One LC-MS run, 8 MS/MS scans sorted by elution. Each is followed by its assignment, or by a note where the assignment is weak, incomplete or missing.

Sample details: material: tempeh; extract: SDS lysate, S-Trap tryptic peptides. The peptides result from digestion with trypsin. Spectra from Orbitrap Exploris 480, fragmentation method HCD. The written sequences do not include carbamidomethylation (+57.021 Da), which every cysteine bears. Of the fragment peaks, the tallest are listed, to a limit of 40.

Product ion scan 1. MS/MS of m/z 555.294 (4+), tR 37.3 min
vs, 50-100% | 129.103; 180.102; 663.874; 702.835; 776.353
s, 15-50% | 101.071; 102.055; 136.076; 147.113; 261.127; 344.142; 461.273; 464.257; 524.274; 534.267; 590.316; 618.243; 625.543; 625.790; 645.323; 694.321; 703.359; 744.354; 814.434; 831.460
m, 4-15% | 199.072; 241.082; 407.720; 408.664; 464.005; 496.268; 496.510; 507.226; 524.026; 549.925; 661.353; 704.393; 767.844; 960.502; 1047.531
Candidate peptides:
* YQTKGDAQPNQDDLKIGKAK	60%
Observed mass: 2217.147 Da
What each peak is:
mz,ion
147.113,y1
663.874,y12(2+)
129.103,y1-18
101.071,imm(Q)
136.076,imm(Y)
Likely also present: IM[+15.9949]DNQSEQLEGKEK, charge 3, m/z 555.60; its peaks: b2 261.127, y4 461.273, y5 590.316, y7 831.460, y8 960.502, y9 1047.531

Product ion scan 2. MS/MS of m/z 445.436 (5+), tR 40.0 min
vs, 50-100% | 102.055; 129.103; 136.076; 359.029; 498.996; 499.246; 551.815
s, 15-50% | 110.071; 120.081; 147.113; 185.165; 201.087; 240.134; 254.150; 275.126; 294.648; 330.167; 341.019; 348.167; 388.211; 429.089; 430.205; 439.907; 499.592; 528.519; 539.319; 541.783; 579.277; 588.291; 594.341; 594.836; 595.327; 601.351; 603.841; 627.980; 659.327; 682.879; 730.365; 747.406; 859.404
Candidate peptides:
* HHLAEAAEYVGQKTKEVGQK	90%
Explained intensity: 50%
Bond coverage: 9 of 19
Observed mass: 2222.144 Da
What each peak is:
mz,ion
147.113,y1
551.815,y10(2+)
601.351,y11(2+)
682.879,y12(2+)
747.406,y13(2+)
275.126,b2
388.211,b3
588.291,b5
294.648,b5(2+)
659.327,b6
330.167,b6(2+)
730.365,b7
859.404,b8
430.205,b8(2+)
129.103,y1-18
102.055,imm(E)
110.071,imm(H)
136.076,imm(Y)

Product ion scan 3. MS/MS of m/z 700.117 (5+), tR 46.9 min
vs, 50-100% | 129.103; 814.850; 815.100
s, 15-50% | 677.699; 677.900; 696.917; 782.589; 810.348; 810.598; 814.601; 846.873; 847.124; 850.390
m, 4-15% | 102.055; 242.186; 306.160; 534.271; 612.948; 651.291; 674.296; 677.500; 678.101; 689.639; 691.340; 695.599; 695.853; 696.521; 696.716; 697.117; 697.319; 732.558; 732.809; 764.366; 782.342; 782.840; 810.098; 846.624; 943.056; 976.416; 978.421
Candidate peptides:
* IKETVVGKDDDDDDDHGDGHGGLKDDDVVEMR	90%
Explained intensity: 31%
Bond coverage: 11 of 31
Observed mass: 3495.549 Da
What each peak is:
mz,ion
306.160,y2
534.271,y4
978.421,y8
764.366,y14(2+)
850.390,y16(2+)
612.948,y17(3+)
651.291,y18(3+)
689.639,y19(3+)
943.056,y26(3+)
677.500,y31(5+)
242.186,b2
696.716,precursor-17(5+)
102.055,imm(E)
677.699,y31(5+)+i
677.900,y31(5+)+2i
678.101,y31(5+)+3i
696.917,precursor-17(5+)+i
697.117,precursor-17(5+)+2i
697.319,precursor-17(5+)+3i

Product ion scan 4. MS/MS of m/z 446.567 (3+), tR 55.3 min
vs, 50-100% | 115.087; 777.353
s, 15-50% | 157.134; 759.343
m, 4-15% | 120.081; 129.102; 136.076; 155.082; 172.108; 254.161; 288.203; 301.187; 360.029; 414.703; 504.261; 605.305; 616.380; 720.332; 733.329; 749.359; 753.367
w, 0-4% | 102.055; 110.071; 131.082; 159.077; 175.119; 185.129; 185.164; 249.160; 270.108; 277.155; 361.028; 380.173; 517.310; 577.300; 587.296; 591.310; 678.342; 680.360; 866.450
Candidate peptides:
* AIGTEIEWHPGK	90%
Explained intensity: 13%
Bond coverage: 4 of 11
Observed mass: 1336.679 Da
What each peak is:
mz,ion
301.187,y3
753.367,y6
866.450,y7
185.129,b2
129.102,y1-18
587.296,b11-18(2+)
157.134,a2
102.055,imm(E)
110.071,imm(H)

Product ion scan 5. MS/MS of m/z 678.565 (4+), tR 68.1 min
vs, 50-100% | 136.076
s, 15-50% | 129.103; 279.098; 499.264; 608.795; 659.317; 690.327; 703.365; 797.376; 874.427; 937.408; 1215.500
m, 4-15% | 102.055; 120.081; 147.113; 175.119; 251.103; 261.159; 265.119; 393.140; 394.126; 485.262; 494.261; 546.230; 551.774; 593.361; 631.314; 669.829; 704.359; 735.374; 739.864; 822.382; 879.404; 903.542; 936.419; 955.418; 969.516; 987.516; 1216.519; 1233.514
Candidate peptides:
* EYDRIYDYDVYNDLGNPDKSEK	90%
Explained intensity: 81%
Bond coverage: 11 of 21
Observed mass: 2710.231 Da
What each peak is:
mz,ion
147.113,y1
703.365,y6
874.427,y8
987.516,y9
494.261,y9(2+)
551.774,y10(2+)
608.795,y11(2+)
690.327,y12(2+)
739.864,y13(2+)
797.376,y14(2+)
936.419,y16(2+)
955.418,b7
1233.514,b9
129.103,y1-18
546.230,b4-18
659.317,b5-18
822.382,b6-18
937.408,b7-18
1215.500,b9-18
102.055,a1
265.119,a2
251.103,YD-28 internal
279.098,YD internal
393.140,YND internal
394.126,DYD internal
136.076,imm(Y)

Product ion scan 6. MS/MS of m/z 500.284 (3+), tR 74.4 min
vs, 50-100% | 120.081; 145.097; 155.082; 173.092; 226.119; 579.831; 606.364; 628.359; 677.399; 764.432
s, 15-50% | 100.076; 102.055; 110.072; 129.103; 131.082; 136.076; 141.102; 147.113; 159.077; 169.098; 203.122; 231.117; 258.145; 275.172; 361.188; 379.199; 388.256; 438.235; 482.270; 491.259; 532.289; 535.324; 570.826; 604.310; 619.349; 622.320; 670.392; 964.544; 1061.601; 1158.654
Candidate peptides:
* ATAPPPSLSAAFLQK	99%
Explained intensity: 80%
Bond coverage: 13 of 14
Observed mass: 1497.830 Da
What each peak is:
mz,ion
147.113,y1
275.172,y2
388.256,y3
535.324,y4
606.364,y5
677.399,y6
764.432,y7
964.544,y9
1061.601,y10
1158.654,y11
579.831,y11(2+)
628.359,y12(2+)
173.092,b2
438.235,b5
622.320,b7
129.103,y1-18
258.145,y2-17
570.826,y11-18(2+)
619.349,y12-18(2+)
155.082,b2-18
226.119,b3-18
604.310,b7-18
145.097,a2
131.082,SA-28 internal
141.102,AP-28 internal
159.077,SA internal
169.098,AP internal
379.199,PPPS internal
120.081,imm(F)

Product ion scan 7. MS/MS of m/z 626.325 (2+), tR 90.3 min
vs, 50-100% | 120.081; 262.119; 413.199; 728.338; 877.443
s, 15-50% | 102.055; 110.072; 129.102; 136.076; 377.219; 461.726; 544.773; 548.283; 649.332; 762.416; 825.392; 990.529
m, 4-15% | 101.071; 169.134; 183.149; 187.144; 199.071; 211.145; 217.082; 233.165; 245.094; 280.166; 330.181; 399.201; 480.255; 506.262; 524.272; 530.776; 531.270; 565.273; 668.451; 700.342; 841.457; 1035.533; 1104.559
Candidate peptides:
* FNIDLTPFRE	99%
Explained intensity: 38%
Bond coverage: 5 of 9
Observed mass: 1250.635 Da
What each peak is:
mz,ion
548.283,y4
649.332,y5
762.416,y6
877.443,y7
990.529,y8
262.119,b2
245.094,b2-17
102.055,imm(E)
120.081,imm(F)

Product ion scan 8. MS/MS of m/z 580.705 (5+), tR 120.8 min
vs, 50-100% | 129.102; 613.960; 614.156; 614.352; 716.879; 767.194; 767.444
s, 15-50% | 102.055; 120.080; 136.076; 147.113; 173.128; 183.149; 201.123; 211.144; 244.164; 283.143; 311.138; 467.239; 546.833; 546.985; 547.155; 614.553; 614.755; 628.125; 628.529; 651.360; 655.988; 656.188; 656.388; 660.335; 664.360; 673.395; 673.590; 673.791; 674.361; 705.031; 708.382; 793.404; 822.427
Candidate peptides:
* LRIDPELEKEIGAKFEEDLDAMLPK	60%
Observed mass: 2898.489 Da
What each peak is:
mz,ion
147.113,y1
244.164,y2
674.361,y6
705.031,b18(3+)
129.102,y1-18
102.055,imm(E)
120.080,imm(F)
Likely also present: RFYLAGNQEQEFLK, charge 3, m/z 581.63; its peaks: b3 467.239, b5 651.360, b6 708.382, y6 793.404, b7 822.427